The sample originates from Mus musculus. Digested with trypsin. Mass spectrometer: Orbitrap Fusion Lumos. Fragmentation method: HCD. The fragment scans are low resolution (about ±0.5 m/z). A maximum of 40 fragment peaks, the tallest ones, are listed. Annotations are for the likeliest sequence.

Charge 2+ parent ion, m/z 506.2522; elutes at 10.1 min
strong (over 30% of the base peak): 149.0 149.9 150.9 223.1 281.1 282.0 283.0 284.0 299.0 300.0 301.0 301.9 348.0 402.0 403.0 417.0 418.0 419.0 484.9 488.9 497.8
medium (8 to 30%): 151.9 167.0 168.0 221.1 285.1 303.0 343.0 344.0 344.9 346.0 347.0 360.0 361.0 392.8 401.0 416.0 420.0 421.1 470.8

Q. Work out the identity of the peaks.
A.
283.0 b3 +(pyro)-QGN

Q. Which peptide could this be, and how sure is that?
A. (pyro)-QGNQGQLQR (90%)

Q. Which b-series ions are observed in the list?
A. b3.

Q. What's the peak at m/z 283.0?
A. For m/z 283.0, the assignment is b3: the first 3 residues (QGN), charge 1+.